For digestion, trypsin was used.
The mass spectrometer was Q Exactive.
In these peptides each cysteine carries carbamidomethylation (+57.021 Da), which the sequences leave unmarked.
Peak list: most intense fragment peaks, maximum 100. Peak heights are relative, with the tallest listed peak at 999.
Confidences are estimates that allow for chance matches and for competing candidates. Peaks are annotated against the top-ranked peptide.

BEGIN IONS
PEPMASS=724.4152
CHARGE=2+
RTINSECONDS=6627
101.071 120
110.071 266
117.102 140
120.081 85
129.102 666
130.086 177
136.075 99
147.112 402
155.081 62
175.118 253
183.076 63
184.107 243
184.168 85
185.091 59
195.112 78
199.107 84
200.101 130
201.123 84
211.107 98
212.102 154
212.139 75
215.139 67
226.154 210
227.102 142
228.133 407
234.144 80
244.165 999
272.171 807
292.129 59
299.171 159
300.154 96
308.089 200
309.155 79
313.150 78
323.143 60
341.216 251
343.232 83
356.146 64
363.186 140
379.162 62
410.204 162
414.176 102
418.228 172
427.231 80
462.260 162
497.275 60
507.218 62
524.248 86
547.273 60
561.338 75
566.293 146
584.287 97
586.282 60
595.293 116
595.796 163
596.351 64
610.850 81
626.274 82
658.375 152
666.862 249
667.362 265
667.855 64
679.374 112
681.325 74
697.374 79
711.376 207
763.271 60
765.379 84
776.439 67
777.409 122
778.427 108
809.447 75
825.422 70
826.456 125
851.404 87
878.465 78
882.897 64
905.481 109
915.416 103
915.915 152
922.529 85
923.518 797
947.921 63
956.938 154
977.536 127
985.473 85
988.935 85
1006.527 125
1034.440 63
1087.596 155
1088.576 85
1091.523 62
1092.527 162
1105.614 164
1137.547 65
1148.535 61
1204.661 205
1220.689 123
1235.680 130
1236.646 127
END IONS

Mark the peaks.
101.07 [immonium Q]; 110.07 [immonium H]; 129.10 [y1-H2O]; 130.09 [y1-NH3]; 147.11 [y1]; 211.11 [b2-NH3]; 226.15 [y2-H2O]; 228.13 [b2]; 244.17 [y2]; 299.17 [b3]; 341.22 [internal-QVI]; 343.23 [y3]; 410.20 [b4-NH3]; 427.23 [b4]; 610.85 [y11²⁺]; 776.44 [b7]; 809.45 [y7]; 905.48 [b8]; 922.53 [y8]; 1006.53 [b9]; 1087.60 [b10-H2O]; 1088.58 [b10-NH3]; 1204.66 [b11]; 1220.69 [y11]

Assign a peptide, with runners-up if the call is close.
VQAQVIHETVVPK (high, 99%)

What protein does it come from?
Splicing factor 3A subunit 1 isoform X1 (sf3a1, A0AC58G8E2), residues 118 to 130.

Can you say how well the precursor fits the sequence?
From the calculated m/z, 724.4170, an error of -2.5 ppm follows.